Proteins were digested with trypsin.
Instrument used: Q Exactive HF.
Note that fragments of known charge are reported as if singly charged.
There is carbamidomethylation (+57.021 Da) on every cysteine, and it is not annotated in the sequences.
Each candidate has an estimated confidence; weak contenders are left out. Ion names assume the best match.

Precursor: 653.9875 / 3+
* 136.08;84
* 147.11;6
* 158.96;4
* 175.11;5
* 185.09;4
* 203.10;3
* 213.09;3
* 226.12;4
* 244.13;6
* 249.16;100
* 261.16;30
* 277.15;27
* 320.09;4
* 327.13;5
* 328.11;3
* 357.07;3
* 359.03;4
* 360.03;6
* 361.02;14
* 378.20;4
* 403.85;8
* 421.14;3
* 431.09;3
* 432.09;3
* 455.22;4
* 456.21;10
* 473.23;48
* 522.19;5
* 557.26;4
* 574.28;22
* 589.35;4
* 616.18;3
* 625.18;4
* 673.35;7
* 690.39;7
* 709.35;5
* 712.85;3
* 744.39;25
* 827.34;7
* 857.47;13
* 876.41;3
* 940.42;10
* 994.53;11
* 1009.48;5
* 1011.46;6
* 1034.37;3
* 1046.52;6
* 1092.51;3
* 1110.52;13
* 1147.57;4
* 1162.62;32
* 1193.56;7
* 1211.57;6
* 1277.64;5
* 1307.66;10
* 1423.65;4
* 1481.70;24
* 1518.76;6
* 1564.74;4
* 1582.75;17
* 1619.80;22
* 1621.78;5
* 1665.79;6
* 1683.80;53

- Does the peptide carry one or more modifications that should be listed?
  Yes. Reportable: oxidation on M6.

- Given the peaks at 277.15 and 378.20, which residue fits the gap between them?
  gap=101.05; residue=threonine (T); residue mass=101.05

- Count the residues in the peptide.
  A total of 18 residues.

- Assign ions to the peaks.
  Y immonium at 136.08; y1 at 147.11; TT-CO internal at 175.11; DP-CO internal at 185.09; TT internal at 203.10; DP internal at 213.09; y2-NH3 at 244.13; a2 at 249.16; y2 at 261.16; b2 at 277.15; GM[+15.9949]D internal at 320.09; PDN internal at 327.13; b3 at 378.20; TGM[+15.9949]D internal at 421.14; y4-H2O at 455.22; y4-NH3 at 456.21; y4 at 473.23; y5-NH3 at 557.26; y5 at 574.28; PAHIAV internal at 589.35; y6 at 673.35; y13²⁺ at 712.85; y7 at 744.39; y8 at 857.47; y9 at 994.53; y11 at 1162.62; y12 at 1277.64; y14 at 1481.70; y15-CH4SO at 1518.76; y15-H2O at 1564.74; y15 at 1582.75; y16-CH4SO at 1619.80; y16-H2O at 1665.79; y16 at 1683.80

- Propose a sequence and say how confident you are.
  YITTGM[+15.9949]DPAHIAVTPDNK [99%]

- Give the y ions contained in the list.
  y1, y2, y4, y5, y6, y7, y8, y9, y11, y12, y13, y14, y15 and y16.

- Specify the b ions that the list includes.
  b2 and b3.

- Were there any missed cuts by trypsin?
  Zero missed sites.

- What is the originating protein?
  YNCE-like beta-propeller domain-containing protein (NCAV_0415, A0A2K5APS5), residues 398 to 415.